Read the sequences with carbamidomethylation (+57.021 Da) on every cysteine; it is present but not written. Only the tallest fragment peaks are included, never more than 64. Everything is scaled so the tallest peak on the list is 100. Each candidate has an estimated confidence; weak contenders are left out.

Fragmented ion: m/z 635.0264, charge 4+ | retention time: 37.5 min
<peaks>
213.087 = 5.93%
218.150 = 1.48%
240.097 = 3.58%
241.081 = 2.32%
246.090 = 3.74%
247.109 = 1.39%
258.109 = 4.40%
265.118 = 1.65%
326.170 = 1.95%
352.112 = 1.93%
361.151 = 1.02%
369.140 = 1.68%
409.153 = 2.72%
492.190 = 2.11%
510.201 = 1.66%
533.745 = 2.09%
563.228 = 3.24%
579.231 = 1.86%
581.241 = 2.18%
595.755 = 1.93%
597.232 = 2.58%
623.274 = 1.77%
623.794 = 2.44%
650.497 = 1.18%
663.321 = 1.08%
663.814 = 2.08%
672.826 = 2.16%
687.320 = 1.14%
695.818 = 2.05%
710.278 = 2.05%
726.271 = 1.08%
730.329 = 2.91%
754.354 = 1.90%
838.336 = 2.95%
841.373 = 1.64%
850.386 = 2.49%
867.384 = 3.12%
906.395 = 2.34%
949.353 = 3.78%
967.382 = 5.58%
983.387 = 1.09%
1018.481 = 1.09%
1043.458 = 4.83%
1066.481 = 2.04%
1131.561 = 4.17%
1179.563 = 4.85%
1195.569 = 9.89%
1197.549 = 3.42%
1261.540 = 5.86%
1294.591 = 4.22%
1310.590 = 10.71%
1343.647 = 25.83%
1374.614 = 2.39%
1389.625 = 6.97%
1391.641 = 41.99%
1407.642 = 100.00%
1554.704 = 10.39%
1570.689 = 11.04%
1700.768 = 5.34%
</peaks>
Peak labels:
218.150	y2
730.329	y6
867.384	y7
1195.569	y10
1310.590	y11
1407.642	y12
1570.689	y13
850.386	y14(2+)
246.090	b2
409.153	b3
510.201	b4
581.241	b5
710.278	b6
838.336	b7
967.382	b8
1018.481	y9-CH4SO
1131.561	y10-CH4SO
1343.647	y12-CH4SO
1389.625	y12-H2O
695.818	y12-NH3(2+)
841.373	y14-H2O(2+)
492.190	b4-H2O
563.228	b5-H2O
213.087	internal PD
240.097	internal EQ-H2O
247.109	internal YT-H2O
258.109	internal EQ
265.118	internal YT
326.170	internal PDL
Candidates:
1. MNYTAEQEYPDLSQHNNHM(+15.99)AK [99%]
Chemical formula: C106H157N31O38S2
Precursor mass error: +0.7 ppm
Matched intensity: 65%
Bond coverage: 13 of 20
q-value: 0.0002
Protein: creatine kinase (ckbb, A0A6P6RNX1)
Location: 12-32
Neutral mass: 2536.076 Da
Order not shown by the fragments: M1-N2, L12-Q14, N16-M19, A20-K21

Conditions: Sample from Carassius carassius. The digesting enzyme was trypsin. Measured on Q Exactive.